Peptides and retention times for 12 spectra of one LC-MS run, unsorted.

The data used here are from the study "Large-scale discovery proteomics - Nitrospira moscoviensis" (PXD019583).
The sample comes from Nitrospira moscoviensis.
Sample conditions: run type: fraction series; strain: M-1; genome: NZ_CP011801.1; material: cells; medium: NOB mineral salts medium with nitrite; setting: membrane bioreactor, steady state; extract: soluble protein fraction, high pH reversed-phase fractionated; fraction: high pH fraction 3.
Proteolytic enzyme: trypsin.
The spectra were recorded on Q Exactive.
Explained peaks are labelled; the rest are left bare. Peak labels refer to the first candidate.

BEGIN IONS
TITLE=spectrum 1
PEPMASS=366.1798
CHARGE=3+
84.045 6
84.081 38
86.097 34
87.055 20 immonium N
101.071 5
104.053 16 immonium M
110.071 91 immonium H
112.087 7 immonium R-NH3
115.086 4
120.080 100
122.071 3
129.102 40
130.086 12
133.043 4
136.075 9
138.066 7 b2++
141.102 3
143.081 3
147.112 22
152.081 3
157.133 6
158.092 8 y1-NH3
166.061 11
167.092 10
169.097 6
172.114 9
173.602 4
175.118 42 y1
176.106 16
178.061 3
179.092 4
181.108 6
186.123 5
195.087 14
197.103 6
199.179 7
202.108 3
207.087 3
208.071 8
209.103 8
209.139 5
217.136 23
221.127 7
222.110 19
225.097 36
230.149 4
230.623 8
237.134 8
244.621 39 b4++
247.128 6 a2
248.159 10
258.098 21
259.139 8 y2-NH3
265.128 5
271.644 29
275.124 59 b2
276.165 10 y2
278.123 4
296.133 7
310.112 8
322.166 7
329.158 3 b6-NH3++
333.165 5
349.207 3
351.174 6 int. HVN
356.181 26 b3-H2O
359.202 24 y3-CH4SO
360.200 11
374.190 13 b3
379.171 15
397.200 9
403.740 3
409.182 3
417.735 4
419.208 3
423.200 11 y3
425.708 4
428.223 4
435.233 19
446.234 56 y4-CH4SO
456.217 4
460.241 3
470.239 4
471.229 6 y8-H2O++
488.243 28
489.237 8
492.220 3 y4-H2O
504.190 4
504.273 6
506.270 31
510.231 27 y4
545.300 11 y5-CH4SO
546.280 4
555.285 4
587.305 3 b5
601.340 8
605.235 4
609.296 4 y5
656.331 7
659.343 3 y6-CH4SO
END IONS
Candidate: HHVNVSM(+15.99)TR
P(correct): 99%
Runners-up: none found
RT: 3.6 min

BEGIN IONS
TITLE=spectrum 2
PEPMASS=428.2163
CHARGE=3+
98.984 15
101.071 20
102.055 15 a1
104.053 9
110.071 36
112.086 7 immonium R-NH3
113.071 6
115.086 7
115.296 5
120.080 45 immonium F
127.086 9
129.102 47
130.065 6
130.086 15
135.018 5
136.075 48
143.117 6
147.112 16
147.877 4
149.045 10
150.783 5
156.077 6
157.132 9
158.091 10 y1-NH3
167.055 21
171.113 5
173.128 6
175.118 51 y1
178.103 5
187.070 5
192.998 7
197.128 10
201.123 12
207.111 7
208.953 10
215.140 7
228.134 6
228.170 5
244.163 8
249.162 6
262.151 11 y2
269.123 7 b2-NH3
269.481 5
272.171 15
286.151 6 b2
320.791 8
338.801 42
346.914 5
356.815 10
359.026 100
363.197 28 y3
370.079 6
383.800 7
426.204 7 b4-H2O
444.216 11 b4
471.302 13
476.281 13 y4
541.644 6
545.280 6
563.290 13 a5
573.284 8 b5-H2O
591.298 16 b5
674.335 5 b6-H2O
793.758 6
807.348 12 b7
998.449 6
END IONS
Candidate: ERASFTDLTSR
P(correct): 99%
Runners-up: none found
RT: 33.3 min

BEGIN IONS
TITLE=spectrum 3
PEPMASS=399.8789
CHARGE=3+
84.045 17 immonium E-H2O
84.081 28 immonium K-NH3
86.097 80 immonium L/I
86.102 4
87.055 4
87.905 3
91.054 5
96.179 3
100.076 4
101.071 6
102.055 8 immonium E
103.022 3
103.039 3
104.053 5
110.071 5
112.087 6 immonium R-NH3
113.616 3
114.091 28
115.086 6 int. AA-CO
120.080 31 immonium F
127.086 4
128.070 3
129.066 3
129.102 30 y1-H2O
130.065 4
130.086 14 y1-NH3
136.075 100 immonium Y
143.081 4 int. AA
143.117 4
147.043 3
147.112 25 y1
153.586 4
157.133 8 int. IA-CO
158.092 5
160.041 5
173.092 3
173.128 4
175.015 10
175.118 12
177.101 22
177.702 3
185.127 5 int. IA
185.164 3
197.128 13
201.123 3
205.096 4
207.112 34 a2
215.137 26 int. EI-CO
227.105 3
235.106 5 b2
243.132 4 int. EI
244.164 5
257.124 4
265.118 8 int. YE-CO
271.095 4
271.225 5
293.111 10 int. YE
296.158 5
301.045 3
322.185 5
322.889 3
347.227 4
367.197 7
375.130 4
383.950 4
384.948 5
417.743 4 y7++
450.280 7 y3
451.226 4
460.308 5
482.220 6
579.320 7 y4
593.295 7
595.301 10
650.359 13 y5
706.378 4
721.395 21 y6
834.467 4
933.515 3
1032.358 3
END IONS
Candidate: AYEIAAEFRK
P(correct): 99%
Runners-up: none found
RT: 38.6 min

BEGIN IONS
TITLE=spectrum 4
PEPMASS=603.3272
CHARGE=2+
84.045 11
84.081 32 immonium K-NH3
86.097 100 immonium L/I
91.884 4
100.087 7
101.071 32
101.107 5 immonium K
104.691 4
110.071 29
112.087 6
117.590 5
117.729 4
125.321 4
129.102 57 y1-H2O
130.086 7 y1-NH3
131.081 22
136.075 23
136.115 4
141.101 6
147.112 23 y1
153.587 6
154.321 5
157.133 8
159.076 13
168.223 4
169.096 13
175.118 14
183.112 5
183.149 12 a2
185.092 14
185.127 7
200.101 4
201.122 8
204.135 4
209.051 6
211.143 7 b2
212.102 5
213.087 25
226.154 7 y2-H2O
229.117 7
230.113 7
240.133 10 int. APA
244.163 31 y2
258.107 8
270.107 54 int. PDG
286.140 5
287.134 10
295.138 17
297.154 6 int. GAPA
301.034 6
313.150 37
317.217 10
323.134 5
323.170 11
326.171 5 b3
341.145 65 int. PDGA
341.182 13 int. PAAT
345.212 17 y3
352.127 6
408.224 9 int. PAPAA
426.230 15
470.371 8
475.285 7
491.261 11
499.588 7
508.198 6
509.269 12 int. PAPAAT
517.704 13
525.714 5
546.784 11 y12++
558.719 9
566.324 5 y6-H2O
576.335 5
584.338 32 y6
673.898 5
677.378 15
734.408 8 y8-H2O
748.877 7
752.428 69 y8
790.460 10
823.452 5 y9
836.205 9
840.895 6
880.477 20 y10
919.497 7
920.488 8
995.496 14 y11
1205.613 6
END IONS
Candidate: IPDGAPAPAATPK
P(correct): 99%
Runners-up: none found
RT: 28.4 min

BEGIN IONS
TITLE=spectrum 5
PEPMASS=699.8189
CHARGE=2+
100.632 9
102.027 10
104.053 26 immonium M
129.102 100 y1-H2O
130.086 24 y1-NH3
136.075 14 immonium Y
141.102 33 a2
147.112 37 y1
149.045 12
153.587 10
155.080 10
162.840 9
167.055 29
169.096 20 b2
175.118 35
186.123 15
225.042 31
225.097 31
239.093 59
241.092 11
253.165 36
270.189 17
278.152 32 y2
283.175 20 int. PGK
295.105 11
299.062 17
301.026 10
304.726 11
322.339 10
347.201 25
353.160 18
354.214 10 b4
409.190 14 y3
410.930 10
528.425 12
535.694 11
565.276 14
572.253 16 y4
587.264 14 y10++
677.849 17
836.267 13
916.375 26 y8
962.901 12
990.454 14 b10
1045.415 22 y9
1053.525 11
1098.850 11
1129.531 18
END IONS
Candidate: APGKETGADYMMK
P(correct): 99%
Runners-up: none found
RT: 24.7 min

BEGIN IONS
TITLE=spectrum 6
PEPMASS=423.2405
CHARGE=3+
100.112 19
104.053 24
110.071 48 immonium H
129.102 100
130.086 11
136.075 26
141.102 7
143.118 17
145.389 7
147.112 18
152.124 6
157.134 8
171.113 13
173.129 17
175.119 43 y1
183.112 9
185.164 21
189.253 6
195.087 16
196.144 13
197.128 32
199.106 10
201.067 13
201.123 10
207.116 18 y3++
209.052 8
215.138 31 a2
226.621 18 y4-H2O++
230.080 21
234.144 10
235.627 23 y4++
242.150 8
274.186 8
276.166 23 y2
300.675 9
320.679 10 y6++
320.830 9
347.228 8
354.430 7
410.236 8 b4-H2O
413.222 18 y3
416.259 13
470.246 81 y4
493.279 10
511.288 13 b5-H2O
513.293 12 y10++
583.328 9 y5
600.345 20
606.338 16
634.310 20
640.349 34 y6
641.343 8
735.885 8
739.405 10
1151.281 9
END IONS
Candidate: ELKGTVGIGHTR
P(correct): 99%
Runners-up: none found
RT: 14.7 min

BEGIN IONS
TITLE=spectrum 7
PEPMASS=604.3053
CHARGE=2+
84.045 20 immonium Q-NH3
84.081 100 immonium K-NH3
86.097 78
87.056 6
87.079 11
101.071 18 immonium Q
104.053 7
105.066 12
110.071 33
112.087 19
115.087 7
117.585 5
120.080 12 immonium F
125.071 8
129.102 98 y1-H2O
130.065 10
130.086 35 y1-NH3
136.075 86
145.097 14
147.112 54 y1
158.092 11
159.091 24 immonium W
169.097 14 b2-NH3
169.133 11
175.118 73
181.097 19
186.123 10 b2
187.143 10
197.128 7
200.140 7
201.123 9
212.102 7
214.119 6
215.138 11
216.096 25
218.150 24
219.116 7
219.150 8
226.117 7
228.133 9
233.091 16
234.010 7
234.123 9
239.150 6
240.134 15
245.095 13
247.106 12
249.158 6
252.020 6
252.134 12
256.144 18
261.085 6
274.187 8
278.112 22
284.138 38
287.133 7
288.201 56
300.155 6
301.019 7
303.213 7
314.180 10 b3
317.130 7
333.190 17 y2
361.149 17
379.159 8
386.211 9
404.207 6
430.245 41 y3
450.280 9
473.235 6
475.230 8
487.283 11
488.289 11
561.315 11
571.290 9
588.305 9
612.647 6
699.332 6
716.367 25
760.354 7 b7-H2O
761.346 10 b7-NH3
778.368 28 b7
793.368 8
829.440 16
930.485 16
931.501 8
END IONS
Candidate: KGQTFTDPWK
P(correct): 99%
Runners-up: none found
RT: 35.4 min

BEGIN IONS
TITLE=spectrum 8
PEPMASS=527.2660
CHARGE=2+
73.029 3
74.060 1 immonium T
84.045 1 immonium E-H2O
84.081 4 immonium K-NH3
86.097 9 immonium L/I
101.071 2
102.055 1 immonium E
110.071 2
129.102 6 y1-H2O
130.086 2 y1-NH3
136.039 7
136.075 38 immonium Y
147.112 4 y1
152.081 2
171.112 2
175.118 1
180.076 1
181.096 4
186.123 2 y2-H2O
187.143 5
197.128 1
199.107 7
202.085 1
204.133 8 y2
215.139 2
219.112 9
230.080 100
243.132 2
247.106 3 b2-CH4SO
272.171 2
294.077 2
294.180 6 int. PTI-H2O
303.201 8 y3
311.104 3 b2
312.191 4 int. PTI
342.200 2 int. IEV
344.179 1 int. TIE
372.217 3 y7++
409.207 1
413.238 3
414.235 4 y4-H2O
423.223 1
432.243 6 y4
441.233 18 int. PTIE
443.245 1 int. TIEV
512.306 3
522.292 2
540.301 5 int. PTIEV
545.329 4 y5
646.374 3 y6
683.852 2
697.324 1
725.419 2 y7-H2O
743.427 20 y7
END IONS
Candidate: YM(+15.99)PTIEVGK
P(correct): 99%
Runners-up: none found
RT: 33.8 min

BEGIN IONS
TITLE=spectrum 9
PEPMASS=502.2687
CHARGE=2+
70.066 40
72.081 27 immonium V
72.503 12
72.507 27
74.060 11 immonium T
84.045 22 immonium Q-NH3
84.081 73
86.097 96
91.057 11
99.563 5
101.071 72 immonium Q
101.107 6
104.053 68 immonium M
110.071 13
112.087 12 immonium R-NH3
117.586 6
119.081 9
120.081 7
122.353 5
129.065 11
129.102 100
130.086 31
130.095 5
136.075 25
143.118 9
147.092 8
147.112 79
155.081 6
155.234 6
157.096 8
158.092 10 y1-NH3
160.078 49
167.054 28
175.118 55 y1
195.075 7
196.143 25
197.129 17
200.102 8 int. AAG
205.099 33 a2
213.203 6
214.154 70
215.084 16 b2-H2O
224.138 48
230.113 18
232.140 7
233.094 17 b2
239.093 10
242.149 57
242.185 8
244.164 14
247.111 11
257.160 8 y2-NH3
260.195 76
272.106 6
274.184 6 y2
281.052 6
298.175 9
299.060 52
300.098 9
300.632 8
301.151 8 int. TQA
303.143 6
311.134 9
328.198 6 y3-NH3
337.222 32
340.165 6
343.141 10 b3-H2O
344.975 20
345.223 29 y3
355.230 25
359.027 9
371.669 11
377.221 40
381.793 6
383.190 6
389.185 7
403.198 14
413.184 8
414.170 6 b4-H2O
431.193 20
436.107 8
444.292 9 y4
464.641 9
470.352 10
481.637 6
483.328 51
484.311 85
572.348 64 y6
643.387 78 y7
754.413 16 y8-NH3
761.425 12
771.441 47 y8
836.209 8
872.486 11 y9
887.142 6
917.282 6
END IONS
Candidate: MTQAAGVAVR
P(correct): 99%
Runners-up: none found
RT: 18.8 min

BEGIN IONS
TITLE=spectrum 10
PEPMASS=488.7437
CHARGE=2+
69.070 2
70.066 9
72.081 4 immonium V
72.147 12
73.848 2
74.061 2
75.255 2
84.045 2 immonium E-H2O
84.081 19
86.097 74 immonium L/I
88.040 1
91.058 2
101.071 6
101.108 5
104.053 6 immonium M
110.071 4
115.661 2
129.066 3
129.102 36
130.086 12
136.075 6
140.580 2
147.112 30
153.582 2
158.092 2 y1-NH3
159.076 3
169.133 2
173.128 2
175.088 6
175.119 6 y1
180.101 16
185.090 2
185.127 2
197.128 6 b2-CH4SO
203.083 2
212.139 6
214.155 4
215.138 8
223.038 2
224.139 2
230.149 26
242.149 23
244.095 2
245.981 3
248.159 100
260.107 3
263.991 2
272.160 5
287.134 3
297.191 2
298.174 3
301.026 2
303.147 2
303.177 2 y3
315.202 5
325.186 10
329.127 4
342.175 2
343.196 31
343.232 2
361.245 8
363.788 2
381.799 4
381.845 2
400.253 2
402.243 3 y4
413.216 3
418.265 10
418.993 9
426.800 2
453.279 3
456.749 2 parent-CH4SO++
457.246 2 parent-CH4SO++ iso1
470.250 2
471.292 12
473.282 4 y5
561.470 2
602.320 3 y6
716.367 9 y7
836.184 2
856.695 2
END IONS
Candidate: LM(+15.99)NEAVAGR
P(correct): 98%
Runners-up: none found
RT: 11.7 min

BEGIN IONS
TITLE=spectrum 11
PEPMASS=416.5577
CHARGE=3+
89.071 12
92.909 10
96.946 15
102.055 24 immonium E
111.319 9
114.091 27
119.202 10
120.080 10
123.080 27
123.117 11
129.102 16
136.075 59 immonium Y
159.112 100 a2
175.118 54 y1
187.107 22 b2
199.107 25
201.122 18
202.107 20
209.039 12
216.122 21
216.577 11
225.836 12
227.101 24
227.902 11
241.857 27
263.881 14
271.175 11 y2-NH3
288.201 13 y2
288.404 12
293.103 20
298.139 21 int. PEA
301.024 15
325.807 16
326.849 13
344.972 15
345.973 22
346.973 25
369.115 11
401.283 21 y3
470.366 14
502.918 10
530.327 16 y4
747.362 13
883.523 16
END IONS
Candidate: SVPEAAYEILR
P(correct): 99%
Runners-up: none found
RT: 63.4 min

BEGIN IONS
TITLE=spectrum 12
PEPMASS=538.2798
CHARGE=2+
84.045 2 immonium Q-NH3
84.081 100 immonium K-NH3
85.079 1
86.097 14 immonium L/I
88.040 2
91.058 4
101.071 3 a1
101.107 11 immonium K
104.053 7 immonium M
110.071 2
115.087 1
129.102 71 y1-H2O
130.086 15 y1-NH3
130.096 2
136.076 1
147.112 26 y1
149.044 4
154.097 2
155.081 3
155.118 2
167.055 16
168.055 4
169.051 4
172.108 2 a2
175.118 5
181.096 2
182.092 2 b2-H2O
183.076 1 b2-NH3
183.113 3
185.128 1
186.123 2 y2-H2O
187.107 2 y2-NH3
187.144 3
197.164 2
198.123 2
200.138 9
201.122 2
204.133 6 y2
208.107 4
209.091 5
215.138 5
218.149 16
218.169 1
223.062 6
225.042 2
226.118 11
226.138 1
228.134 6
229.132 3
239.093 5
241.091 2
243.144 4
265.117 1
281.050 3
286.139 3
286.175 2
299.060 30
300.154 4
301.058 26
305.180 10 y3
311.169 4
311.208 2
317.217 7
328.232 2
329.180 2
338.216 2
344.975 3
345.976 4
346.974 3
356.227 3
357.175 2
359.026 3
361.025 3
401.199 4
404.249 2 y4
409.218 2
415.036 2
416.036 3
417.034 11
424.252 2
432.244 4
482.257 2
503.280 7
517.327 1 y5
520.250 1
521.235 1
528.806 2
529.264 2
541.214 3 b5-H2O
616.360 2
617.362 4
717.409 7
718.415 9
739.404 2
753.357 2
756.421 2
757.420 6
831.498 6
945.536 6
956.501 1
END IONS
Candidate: QAMNNLVTGK
P(correct): 99%
Runners-up: none found
Likely also present: KNITIADVAK/2 at m/z 536.82, with y2 218.149, b2 243.144, y3 317.217, b3 356.227, y4 432.244, y5 503.280, y6 616.360, y7 717.409, b7 756.421
RT: 25.2 min